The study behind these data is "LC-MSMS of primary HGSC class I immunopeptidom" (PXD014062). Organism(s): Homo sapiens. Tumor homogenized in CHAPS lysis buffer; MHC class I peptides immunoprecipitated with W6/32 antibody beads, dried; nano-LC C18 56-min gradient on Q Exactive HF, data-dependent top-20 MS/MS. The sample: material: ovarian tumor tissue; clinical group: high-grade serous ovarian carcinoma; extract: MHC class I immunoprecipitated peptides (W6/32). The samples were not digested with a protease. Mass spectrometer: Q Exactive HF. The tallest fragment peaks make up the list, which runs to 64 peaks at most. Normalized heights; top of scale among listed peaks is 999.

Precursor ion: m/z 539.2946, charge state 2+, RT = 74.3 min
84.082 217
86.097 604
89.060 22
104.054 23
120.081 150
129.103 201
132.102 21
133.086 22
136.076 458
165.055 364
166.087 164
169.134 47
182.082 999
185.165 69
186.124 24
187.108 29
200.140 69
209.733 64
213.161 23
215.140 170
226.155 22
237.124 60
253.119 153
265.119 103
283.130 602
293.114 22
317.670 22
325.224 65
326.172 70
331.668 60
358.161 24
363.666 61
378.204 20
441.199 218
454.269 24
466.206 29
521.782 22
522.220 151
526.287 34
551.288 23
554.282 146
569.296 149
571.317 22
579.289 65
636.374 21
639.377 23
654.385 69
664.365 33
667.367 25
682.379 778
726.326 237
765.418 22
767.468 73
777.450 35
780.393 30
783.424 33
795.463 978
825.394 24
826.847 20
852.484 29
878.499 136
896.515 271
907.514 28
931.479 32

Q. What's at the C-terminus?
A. Tyrosine (Y).

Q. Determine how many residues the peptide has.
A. It has 9 residues.

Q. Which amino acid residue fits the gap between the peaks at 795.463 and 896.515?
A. The spacing of 101.052 matches threonine (T), whose residue mass is 101.048.

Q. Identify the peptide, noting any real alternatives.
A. KPVEDILTY 99%

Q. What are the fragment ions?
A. 182.08 = y1, 283.13 = y2, 226.16 = b2, 325.22 = b3, 454.27 = b4, 569.30 = b5, 682.38 = b6, 795.46 = b7, 896.52 = b8, 265.12 = y2-H2O, 378.20 = y3-H2O, 931.48 = y8-H2O, 551.29 = b5-H2O, 664.37 = b6-H2O, 777.45 = b7-H2O, 878.50 = b8-H2O, 654.39 = a6, 767.47 = a7, 215.14 = int(LT), 326.17 = int(PVE), 358.16 = int(EDI), 441.20 = int(PVED), 554.28 = int(PVEDI), 667.37 = int(PVEDIL), 84.08 = imm(K-NH3), 86.10 = imm(L/I), 136.08 = imm(Y)

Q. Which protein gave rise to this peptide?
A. Ribosome quality control complex subunit NEMF (NEMF, O60524), residues 262 to 270.